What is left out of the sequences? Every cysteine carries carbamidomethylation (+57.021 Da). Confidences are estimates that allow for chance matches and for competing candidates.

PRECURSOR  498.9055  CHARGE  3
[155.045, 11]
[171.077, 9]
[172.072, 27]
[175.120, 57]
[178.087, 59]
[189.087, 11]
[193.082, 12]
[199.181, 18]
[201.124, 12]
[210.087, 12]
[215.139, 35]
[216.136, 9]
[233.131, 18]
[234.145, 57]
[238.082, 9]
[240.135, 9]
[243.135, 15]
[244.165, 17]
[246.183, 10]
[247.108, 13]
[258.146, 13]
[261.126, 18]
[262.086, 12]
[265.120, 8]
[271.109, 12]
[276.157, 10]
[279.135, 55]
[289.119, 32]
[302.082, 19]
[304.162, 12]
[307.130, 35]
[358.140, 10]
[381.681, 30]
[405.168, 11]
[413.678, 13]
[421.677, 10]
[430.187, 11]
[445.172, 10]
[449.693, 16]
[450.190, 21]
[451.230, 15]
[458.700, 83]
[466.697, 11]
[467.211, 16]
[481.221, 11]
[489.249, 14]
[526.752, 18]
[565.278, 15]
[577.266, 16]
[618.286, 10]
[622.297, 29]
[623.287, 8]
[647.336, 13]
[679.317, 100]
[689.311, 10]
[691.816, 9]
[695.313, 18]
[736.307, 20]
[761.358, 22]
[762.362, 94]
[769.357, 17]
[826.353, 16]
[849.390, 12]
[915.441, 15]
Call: LEEAHGNTHMVEK
Assignment confidence: very likely, 90%
Lower-ranked matches: -
PTMs: none
Chemical formula: C62H99N19O22S
Monoisotopic mass: 1493.6933 Da
Bond coverage: 4 of 12
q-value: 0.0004
Protein match: Pre-mRNA-processing factor 6 (A0A8R2ALY3)
Protein positions: 461-473
Organism: Bombyx mori
Precursor neutral mass: 1493.695 Da
Labelled peaks:
a2	215.139
b2	243.135
y2-H2O	258.146
y2	276.157
y9²⁺	526.752
y11-NH3²⁺	618.286
y8	915.441
Looks chimeric with: GNM(+15.99)GGNFER (2+, m/z 499.21): b2 172.072, y1 175.120, y2 304.162, y3 451.230, y5 622.297, y6 679.317, y7 826.353

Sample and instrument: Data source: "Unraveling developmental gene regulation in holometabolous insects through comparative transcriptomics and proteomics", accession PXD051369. The sample was sourced from Bombyx mori. Experimental condition: material: whole animal; time: pupa, day 3 post-pupation; stage: pupa. Protease used: trypsin. Fragment spectra were generated by HCD and measured on Orbitrap Exploris 480.